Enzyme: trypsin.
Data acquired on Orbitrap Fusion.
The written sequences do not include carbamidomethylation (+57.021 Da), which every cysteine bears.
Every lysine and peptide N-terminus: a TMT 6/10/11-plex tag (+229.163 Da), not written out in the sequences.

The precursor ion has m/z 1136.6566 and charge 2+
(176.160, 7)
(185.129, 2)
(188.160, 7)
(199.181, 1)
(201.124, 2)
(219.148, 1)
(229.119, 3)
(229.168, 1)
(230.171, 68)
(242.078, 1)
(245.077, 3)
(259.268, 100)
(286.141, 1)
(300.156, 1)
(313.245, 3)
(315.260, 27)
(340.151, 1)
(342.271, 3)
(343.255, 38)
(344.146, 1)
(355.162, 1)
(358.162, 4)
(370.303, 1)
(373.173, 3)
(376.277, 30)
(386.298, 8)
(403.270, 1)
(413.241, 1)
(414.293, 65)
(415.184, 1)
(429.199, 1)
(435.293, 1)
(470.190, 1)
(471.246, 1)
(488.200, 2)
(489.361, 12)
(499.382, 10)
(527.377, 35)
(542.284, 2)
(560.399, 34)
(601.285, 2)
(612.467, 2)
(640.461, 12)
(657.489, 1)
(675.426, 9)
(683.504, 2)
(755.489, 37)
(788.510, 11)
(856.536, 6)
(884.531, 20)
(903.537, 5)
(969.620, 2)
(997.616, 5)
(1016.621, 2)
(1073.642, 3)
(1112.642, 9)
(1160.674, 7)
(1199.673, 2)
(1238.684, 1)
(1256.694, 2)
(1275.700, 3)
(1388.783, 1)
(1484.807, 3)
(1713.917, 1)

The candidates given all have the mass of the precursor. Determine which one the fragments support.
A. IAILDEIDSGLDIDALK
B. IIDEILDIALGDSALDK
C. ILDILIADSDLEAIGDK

A.

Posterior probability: 0.99
Peak labels: y1 +K 376.28; y2 +L 489.36; y3 +A 560.40; y4 +D 675.43; y5 +I 788.51; y6 +D 903.54; y7 +L 1016.62; y8 +G 1073.64; y9 +S 1160.67; y10 +D 1275.70; y11 +I 1388.78; b1 +I 343.26; b2 +A 414.29; b3 +I 527.38; b4 +L 640.46; b5 +D 755.49; b6 +E 884.53; b7 +I 997.62; b8 +D 1112.64; b9 +S 1199.67; b10 +G 1256.69; b12 +LD 1484.81; b10-H2O 1238.68; a1 315.26; a2 386.30; a3 499.38; a4 612.47; a6 856.54; a7 969.62; int AI 185.13; int LD-CO 201.12; int LD 229.12; int DE 245.08; int GLD 286.14; int IDA 300.16; int LDE-H2O 340.15; int DID 344.15; int LDE 358.16; int IDSG 373.17; int AILD 413.24; int DIDA 415.18; int ILDE 471.25; cleaved tag 230.17